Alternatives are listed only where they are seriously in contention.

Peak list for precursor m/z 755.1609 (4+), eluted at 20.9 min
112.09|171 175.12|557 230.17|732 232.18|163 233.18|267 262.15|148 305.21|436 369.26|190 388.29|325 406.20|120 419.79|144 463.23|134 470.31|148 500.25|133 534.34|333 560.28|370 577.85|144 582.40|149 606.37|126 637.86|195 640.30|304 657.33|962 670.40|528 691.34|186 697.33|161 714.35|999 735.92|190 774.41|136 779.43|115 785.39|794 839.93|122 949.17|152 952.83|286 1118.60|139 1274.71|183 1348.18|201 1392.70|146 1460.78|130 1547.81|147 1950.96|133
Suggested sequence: [TMTpro]-K[TMTpro]TTQSGQMSGEGK[TMTpro]AGPPGGSSR, 99%
Modifications: a TMTpro tag on the N-terminus, a TMTpro tag on K1 and a TMTpro tag on K13
Theoretical neutral mass: 3016.6182 Da
Cleavages seen: 18 of 21
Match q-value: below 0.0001
Protein: Cleavage and polyadenylation specificity factor subunit 6 (CPSF6, Q16630)
Organism: Homo sapiens
Ion assignments:
imm. R-NH3: 112.09
y1: 175.12
y2: 262.15
whole tag: 305.21
b1^2+: 369.26
y4: 406.20
b2^2+: 419.79
y5: 463.23
b3^2+: 470.31
b4^2+: 534.34
y6: 560.28
b5^2+: 577.85
b6^2+: 606.37
y11^2+: 637.86
y7-NH3: 640.30
y7: 657.33
b7^2+: 670.40
y8-NH3: 697.33
y8: 714.35
b8^2+: 735.92
y14^2+: 774.41
b9^2+: 779.43
y9: 785.39
y15^2+: 839.93
y11: 1274.71
y13: 1460.78
y14: 1547.81
y18: 1950.96

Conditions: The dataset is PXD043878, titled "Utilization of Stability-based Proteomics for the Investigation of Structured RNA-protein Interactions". The biological source of the sample is Homo sapiens. Sample details: strain: LNCaP; material: nuclear lysate. Proteolysis: trypsin. Fragmentation was carried out by HCD, with Orbitrap Exploris 480 as the instrument.